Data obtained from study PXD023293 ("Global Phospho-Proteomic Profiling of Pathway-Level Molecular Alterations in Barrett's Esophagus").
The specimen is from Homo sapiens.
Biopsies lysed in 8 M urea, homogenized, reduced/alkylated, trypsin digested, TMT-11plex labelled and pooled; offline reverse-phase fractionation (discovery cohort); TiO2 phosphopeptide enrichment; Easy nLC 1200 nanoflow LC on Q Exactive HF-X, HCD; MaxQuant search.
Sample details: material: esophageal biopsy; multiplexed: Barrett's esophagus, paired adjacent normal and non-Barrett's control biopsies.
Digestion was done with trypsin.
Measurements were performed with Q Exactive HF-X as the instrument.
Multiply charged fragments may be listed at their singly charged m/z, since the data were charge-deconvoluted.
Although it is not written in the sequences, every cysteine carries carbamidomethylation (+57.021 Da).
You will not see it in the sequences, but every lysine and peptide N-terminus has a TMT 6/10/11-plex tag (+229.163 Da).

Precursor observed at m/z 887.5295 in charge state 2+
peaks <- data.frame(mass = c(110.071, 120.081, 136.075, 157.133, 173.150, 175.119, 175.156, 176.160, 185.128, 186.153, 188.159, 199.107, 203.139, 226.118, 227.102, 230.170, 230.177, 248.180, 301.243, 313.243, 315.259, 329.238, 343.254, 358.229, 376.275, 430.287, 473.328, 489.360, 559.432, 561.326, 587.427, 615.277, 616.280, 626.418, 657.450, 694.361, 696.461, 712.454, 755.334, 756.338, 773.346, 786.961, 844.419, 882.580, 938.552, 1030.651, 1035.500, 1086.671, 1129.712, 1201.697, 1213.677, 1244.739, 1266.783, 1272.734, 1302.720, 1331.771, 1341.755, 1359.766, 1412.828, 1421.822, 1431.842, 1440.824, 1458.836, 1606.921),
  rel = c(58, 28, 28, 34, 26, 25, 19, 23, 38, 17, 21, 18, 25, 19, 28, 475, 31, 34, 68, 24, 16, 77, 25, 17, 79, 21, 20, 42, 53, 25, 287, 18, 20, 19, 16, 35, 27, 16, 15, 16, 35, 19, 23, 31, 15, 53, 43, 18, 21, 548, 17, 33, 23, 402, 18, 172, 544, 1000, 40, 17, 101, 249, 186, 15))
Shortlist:
1. KPPTFGDASVIAL | 0.99
PTMs: only the fixed ones
Theoretical neutral mass: 1773.0442 Da
Mass error: +0.1 ppm
Intensity explained: 75%
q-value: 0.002
Protein match: ATP synthase F(1) complex subunit gamma, mitochondrial (ATP5F1C, P36542)
Protein positions: 159-171
Organism: Homo sapiens
Neutral mass: 1773.044 Da
Labelled peaks: {"Imm-F": 120.081, "y2-H2O": 185.128, "internal PT": 199.107, "y2": 203.139, "whole tag": 230.170, "a1": 559.432, "b1": 587.427, "internal PPTFGD": 615.277, "b4": 882.580, "b6": 1086.671, "b7": 1201.697, "a8": 1244.739, "b8": 1272.734, "a9": 1331.771, "b9-H2O": 1341.755, "b9": 1359.766, "b10-H2O": 1440.824, "b10": 1458.836}